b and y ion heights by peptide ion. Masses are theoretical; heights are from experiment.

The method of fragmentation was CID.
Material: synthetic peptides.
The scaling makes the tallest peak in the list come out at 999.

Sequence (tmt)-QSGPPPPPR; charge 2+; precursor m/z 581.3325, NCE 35
175.119;240 y1
272.172;70 y2
282.169;10 y5(2+)
330.695;120 y6(2+)
358.229;250 b1
359.206;50 y7(2+)
369.224;70 y3
445.261;190 b2
466.277;290 y4
502.282;440 b3
563.330;999 y5
599.335;190 b4
660.383;210 y6
696.388;160 b5
717.404;270 y7
793.441;70 b6
804.436;360 y8
890.493;40 b7
987.546;300 b8

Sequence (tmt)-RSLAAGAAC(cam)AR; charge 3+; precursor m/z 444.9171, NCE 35
175.119;404 y1
193.639;166 b1(2+)
237.155;190 b2(2+)
239.116;71 y4(2+)
246.156;119 y2
274.634;71 y5(2+)
293.697;119 b3(2+)
303.145;71 y6(2+)
329.216;262 b4(2+)
338.663;48 y7(2+)
364.734;285 b5(2+)
374.182;24 y8(2+)
386.271;119 b1
393.245;333 b6(2+)
406.187;380 y3
428.764;999 b7(2+)
430.724;214 y9(2+)
464.282;428 b8(2+)
473.303;166 b2
474.240;48 y10(2+)
477.224;571 y4
544.298;833 b9(2+)
548.261;285 y5
579.816;738 b10(2+)
586.387;71 b3
605.282;738 y6
657.424;95 b4
676.320;357 y7
728.462;48 b5
747.357;119 y8
785.483;48 b6
856.520;24 b7
860.441;95 y9
927.557;48 b8

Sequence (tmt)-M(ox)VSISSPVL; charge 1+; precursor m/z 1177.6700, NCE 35
377.206;90 b1
476.274;80 b2
563.306;130 b3
676.390;380 b4
702.403;10 y7
763.422;420 b5
850.454;999 b6
947.507;60 b7
1046.575;919 b8

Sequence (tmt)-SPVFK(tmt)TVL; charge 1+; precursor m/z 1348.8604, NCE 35
513.323;60 b3
660.392;120 b4
689.476;70 y4
836.544;170 y5
935.613;20 y6
1017.650;799 b5
1032.666;999 y7
1118.697;689 b6
1217.766;929 b7

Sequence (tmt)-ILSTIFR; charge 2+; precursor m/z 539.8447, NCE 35
175.119;240 y1
322.187;60 y2
343.254;410 b1
435.271;50 y3
456.338;240 b2
543.370;90 b3
623.351;330 y5
644.418;639 b4
736.435;999 y6
757.502;969 b5
904.570;539 b6

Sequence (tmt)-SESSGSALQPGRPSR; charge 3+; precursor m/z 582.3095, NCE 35
175.119;88 y1
317.202;59 b1
335.193;441 y6(2+)
359.204;470 y3
399.222;88 y7(2+)
446.245;250 b2
455.764;147 y8(2+)
491.283;147 y9(2+)
515.305;103 y4
533.277;147 b3
534.799;103 y10(2+)
572.326;529 y5
606.826;132 y12(2+)
620.309;88 b4
650.342;588 y13(2+)
669.379;720 y6
677.330;132 b5
693.862;617 b12(2+)
714.863;206 y14(2+)
742.389;15 b13(2+)
764.362;353 b6
785.905;588 b14(2+)
797.438;103 y7
835.399;999 b7
910.522;44 y8
948.484;353 b8
1076.542;220 b9
1230.616;15 b11

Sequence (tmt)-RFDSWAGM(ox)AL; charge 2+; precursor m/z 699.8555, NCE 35
203.139;20 y2
350.174;20 y3
386.271;70 b1
407.196;30 y4
461.243;50 b5(2+)
478.233;70 y5
496.761;200 b6(2+)
525.272;260 b7(2+)
533.340;50 b2
598.790;979 b8(2+)
634.308;839 b9(2+)
648.367;999 b3
664.312;60 y6
735.399;60 b4
751.344;190 y7
921.478;130 b5
992.515;170 b6
1013.440;10 y9
1049.537;90 b7
1196.572;30 b8

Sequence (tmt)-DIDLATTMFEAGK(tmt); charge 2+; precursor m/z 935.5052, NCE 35
345.197;150 b1
376.276;80 y1
433.297;170 y2
458.281;70 b2
504.334;290 y3
573.308;999 b3
633.377;140 y4
686.392;340 b4
757.429;350 b5
780.445;340 y5
858.477;170 b6
911.486;250 y6
959.525;70 b7
1012.534;290 y7
1090.565;110 b8
1113.581;430 y8
1184.618;360 y9
1237.634;110 b9
1297.702;659 y10
1366.676;190 b10
1412.729;140 y11
1437.713;80 b11
1494.735;30 b12
1525.813;100 y12

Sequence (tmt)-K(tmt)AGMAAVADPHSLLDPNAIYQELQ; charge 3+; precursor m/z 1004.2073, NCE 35
358.247;20 b3(2+)
389.203;10 y3
423.767;50 b4(2+)
459.286;40 b5(2+)
494.804;140 b6(2+)
517.262;50 y4
544.339;130 b7(2+)
579.857;50 b8(2+)
587.428;20 b1
637.371;999 b9(2+)
658.465;20 b2
680.325;90 y5
754.426;90 b11(2+)
793.409;20 y6
797.942;90 b12(2+)
846.527;120 b4
854.484;60 b13(2+)
864.446;10 y7
869.444;50 y15(2+)
911.026;430 b14(2+)
926.957;10 y16(2+)
968.540;639 b15(2+)
988.601;20 b6
1017.066;20 b16(2+)
1074.088;110 b17(2+)
1075.542;330 y9
1087.670;60 b7
1109.606;250 b18(2+)
1158.707;80 b8
1166.148;539 b19(2+)
1190.569;60 y10
1247.680;230 b20(2+)
1273.734;639 b9
1303.653;30 y11
1311.709;210 b21(2+)
1376.231;240 b22(2+)
1432.773;130 b23(2+)
1507.846;10 b11
1737.881;170 y15
1936.073;40 b15

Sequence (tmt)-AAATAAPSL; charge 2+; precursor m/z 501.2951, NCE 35
301.207;30 b1
316.187;799 y3
387.224;40 y4
443.282;10 b3
458.261;20 y5
615.366;40 b5
686.403;999 b6

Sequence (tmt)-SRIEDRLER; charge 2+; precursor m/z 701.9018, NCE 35
287.177;55 y4(2+)
344.690;28 y5(2+)
415.732;28 b5(2+)
417.246;139 y3
473.303;83 b2
573.347;472 y4
586.387;111 b3
614.846;999 b8(2+)
715.430;166 b4
830.457;694 b5
986.558;55 b6
1099.642;55 b7
1228.685;472 b8